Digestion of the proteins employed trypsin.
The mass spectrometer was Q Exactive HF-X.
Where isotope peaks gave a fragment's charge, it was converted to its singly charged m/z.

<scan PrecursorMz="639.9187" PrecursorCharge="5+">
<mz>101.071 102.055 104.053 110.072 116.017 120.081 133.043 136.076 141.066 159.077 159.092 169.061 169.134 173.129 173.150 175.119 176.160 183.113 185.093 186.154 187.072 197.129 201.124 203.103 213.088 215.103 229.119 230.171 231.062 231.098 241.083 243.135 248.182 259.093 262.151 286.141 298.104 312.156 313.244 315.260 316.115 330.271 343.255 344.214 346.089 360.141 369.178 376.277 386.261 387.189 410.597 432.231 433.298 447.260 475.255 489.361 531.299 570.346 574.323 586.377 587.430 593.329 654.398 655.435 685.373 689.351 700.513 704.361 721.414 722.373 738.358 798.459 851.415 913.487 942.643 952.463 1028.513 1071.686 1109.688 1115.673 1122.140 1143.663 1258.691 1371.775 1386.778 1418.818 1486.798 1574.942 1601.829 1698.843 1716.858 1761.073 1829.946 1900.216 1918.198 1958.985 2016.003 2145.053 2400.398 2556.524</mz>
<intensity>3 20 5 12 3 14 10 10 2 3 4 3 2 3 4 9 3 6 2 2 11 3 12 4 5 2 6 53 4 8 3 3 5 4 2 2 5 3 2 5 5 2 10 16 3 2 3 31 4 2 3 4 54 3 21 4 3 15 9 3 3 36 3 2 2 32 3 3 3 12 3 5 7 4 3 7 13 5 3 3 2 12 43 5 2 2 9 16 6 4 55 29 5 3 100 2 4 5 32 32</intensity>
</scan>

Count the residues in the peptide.
22 residues long.

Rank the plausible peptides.
(tmt)-NMVDPK(tmt)DIDDDLEGEVTEEC(cam)GK(tmt) (confidence 99%)

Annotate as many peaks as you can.
m/z 1716.858: b11
m/z 433.298: y2
m/z 230.171: whole tag
m/z 1258.691: b7
m/z 593.329: y3
m/z 689.351: b4
m/z 376.277: y1
m/z 475.255: b2
m/z 102.055: imm. E
m/z 344.214: b1
m/z 570.346: internal DPK(tmt)
m/z 722.373: y4
m/z 1143.663: b6
m/z 133.043: imm. C(cam)
m/z 1486.798: b9
m/z 574.323: b3
m/z 952.463: y6
m/z 851.415: y5
m/z 1601.829: b10
m/z 1371.775: b8
m/z 798.459: internal PK(tmt)DID
m/z 298.104: internal EGE-18
m/z 2145.053: b15
m/z 316.115: internal EGE
m/z 104.053: imm. M
m/z 1829.946: b12
m/z 913.487: internal PK(tmt)DIDD
m/z 2016.003: b14
m/z 1698.843: b11-18
m/z 312.156: internal VDP
m/z 346.089: internal DDD
m/z 586.377: internal K(tmt)DI
m/z 704.361: y4-18
m/z 447.260: a2
m/z 1115.673: a6
m/z 1958.985: b13
m/z 387.189: internal GEVT
m/z 685.373: internal DPK(tmt)D
m/z 360.141: internal TEE
m/z 286.141: internal GEV

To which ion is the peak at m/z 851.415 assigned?
m/z 851.415 is due to y5, that is, the last 5 residues (EECGK), charge 1+.